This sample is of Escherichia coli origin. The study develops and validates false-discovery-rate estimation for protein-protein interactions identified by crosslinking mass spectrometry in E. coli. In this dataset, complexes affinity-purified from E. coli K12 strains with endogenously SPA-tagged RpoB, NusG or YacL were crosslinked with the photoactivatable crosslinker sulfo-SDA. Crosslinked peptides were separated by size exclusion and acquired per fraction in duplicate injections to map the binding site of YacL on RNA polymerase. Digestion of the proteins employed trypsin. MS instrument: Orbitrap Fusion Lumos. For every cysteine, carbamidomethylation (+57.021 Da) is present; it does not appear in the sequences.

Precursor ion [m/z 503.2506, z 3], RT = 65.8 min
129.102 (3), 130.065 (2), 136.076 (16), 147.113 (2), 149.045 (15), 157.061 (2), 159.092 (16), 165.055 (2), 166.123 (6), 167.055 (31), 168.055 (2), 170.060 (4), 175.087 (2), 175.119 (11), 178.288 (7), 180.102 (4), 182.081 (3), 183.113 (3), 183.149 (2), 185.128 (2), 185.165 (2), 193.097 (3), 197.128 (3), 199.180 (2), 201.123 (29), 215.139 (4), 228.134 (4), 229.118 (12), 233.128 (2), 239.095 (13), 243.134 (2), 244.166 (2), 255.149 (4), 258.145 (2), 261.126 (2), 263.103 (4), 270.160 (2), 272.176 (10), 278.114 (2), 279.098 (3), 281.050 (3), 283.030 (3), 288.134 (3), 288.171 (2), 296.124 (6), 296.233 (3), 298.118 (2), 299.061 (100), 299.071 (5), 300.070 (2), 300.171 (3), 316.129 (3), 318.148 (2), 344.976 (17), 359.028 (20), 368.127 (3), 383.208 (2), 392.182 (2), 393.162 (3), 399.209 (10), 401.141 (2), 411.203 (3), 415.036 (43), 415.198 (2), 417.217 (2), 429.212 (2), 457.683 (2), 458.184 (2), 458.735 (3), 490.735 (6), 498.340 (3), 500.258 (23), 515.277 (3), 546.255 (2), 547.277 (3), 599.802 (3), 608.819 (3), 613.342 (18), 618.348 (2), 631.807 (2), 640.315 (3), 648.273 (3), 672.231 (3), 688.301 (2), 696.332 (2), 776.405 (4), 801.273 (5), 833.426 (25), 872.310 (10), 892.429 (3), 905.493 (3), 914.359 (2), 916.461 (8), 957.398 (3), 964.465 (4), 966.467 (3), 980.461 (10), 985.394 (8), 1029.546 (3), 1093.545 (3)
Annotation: 136.076: Y immonium, 159.092: W immonium, 175.119: y1, 201.123: a2, 229.118: b2, 318.148: int(LM[+15.9949]G), 368.127: int(M[+15.9949]GY), 399.209: y3, 411.203: int(EWL-H2O), 415.198: b3, 417.217: y7++, 429.212: int(EWL), 458.735: y8-CH4SO++, 490.735: y8++, 500.258: y4, 515.277: y9-CH4SO++, 547.277: y9++, 613.342: y5, 631.807: y10-NH3++, 640.315: y10++, 776.405: y6, 833.426: y7, 916.461: y8-CH4SO, 980.461: y8, 1029.546: y9-CH4SO, 1093.545: y9
Candidate: VEWLM[+15.9949]GYLTSHR
P(correct): 0.99
Theoretical neutral mass: 1506.7289 Da
Error: +0.7 ppm
From protein: RNA polymerase-associated protein RapA (rapA, P60241)
Position in protein: 491-502
Protein's organism: Escherichia coli
Measured neutral mass: 1506.730 Da
Residues the ladder does not order: V1-E2, S10-H11